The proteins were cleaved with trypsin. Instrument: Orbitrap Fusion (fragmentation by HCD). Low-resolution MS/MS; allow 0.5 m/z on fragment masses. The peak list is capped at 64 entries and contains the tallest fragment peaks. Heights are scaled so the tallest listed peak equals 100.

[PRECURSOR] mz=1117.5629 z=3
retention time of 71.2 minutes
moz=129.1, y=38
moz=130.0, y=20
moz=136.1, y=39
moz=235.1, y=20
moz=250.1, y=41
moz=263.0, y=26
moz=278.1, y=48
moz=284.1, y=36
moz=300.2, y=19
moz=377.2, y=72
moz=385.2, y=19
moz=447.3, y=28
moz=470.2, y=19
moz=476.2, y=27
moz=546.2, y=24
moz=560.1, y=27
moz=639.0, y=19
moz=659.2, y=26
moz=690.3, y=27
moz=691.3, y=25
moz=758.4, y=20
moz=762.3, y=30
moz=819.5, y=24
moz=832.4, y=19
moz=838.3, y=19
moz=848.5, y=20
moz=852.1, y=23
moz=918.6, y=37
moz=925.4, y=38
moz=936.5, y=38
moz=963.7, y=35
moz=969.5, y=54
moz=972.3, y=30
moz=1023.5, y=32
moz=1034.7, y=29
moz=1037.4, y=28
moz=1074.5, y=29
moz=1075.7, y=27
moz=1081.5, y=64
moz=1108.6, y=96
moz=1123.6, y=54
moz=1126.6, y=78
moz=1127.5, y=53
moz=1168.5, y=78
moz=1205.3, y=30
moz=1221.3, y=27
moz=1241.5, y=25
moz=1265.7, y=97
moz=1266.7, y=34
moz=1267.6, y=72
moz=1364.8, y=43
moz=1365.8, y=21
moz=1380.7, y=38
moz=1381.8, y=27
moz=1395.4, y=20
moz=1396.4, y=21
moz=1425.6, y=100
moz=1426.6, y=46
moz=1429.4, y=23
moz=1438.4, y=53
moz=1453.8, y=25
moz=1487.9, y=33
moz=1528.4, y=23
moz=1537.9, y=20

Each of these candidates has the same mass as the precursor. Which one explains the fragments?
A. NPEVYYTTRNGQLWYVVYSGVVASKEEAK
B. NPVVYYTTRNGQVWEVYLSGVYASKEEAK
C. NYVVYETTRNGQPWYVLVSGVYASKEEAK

C, which is NYVVYETTRNGQPWYVLVSGVYASKEEAK.

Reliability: 99%
Fragment ions:
y1-H2O: 129.1
immonium Y: 136.1
a2: 250.1
b2: 278.1
b3: 377.2
y4 or b4: 476.2
y6: 691.3
y7: 762.3
y8: 925.4
b15^2+: 936.5
y17^2+: 963.7
y10: 1081.5
b9: 1126.6
b9 isotope: 1127.5
y11: 1168.5
y22^2+: 1241.5
y12: 1267.6
y13: 1380.7
y13 isotope: 1381.8
b12: 1425.6
b12 isotope: 1426.6
b25-H2O^2+ or y25-H2O^2+: 1429.4
y25^2+ or b25^2+: 1438.4
y26^2+: 1487.9
y27-H2O^2+: 1528.4